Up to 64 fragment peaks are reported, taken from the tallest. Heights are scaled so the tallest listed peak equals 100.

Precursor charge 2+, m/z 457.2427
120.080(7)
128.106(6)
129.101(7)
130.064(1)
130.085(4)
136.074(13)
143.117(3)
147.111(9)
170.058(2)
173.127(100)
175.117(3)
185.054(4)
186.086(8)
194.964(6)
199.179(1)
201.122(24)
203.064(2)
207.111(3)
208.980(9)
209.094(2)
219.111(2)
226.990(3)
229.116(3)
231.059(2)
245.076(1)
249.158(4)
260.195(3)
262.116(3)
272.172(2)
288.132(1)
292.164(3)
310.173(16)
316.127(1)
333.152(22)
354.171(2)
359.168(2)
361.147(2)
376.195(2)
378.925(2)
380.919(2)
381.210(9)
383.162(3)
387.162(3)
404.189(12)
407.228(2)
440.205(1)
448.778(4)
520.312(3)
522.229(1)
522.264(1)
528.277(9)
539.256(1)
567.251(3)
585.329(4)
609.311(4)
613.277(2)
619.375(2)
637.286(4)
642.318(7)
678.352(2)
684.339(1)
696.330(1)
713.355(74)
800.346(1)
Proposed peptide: SIANFAYK (prob. 0.99)
Formula: C43H64N10O12
Monoisotopic mass: 912.4705 Da
Matched intensity: 73%
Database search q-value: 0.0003
Protein match: Protein disulfide-isomerase 2-3 (PDIL2-3, O48773)
Position in protein: 126-133
Neutral mass: 912.471 Da
Peak assignments: 173.127 -> a2 | 713.355 -> y6 | 201.122 -> b2 | 333.152 -> ANF internal | 310.173 -> y2 | 136.074 -> imm Y | 404.189 -> ANFA internal | 528.277 -> y4 | 381.210 -> y3 | 147.111 -> y1 | 186.086 -> AN internal | 129.101 -> y1-H2O | 120.080 -> imm F | 642.318 -> y5 | 130.085 -> y1-NH3 | 292.164 -> y2-H2O | 262.116 -> NF internal | 219.111 -> FA internal | 696.330 -> y6-NH3

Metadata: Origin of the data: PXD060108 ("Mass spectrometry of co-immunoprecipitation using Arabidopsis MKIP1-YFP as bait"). This one is from Arabidopsis thaliana. The sample: strain: Col-0; extract: anti-YFP co-immunoprecipitate. The sample was digested using trypsin. What were the spectra measured on? Q Exactive. Fragment m/z values are singly charged equivalents where a charge could be assigned, and as recorded otherwise.